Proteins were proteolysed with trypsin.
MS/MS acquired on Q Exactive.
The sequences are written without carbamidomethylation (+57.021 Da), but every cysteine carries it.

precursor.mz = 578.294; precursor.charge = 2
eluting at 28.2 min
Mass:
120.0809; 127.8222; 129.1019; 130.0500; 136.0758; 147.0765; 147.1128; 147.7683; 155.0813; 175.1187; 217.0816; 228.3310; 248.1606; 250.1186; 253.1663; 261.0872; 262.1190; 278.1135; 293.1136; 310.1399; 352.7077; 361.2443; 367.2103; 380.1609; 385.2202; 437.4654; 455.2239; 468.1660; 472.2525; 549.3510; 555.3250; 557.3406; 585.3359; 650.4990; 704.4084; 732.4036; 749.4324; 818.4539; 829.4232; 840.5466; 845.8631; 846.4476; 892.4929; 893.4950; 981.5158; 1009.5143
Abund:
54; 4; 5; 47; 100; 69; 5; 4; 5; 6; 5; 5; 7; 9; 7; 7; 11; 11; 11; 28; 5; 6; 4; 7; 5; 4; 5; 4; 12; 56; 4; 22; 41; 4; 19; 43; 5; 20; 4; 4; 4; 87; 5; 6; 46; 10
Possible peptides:
#1 LRDSLFNYQ (99%)
Mods: none
Calculated mass: 1154.5720 Da
Share of listed intensity explained: 80%
Bonds covered: 6 of 8
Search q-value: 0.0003
Measured neutral mass: 1154.573 Da
Marked peaks: 120.0809 is Imm-F, 130.0500 is y1-NH3, 136.0758 is Imm-Y, 147.0765 is y1, 250.1186 is internal NY-CO, 253.1663 is b2-NH3, 262.1190 is internal FN, 278.1135 is internal NY, 293.1136 is y2-NH3, 310.1399 is y2, 367.2103 is b3-H2O, 385.2202 is b3, 455.2239 is b4-NH3, 472.2525 is b4, 557.3406 is a5, 585.3359 is b5, 704.4084 is a6, 732.4036 is b6, 818.4539 is a7, 829.4232 is b7-NH3, 846.4476 is b7, 981.5158 is a8, 1009.5143 is b8